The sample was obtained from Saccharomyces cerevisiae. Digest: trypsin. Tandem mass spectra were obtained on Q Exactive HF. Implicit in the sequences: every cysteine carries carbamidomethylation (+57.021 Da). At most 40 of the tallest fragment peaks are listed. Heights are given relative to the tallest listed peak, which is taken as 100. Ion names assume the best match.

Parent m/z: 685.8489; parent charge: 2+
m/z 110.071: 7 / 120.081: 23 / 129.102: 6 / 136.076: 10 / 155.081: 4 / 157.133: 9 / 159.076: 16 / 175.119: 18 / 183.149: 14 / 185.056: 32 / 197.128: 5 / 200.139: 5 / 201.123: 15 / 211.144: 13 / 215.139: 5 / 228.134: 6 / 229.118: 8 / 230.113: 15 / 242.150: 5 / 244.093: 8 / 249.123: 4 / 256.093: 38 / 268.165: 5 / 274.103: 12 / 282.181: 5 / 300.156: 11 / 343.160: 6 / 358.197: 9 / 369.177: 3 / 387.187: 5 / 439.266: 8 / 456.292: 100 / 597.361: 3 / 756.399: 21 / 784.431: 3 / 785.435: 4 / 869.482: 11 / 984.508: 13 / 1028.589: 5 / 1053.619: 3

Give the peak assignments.
159.076 = int SA | 175.119 = y1 | 183.149 = int PL-28 | 185.056 = b2-18 | 201.123 = int LD-28 | 211.144 = int PL | 229.118 = int LD | 256.093 = b3-18 | 274.103 = b3 | 282.181 = int PLA | 300.156 = int ALD | 369.177 = b4-18 | 387.187 = b4 | 439.266 = y4-17 | 456.292 = y4 | 756.399 = y7 | 869.482 = y8 | 984.508 = y9

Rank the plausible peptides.
DSALDIANDPLAR (prob. 0.99)

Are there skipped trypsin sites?
It has none.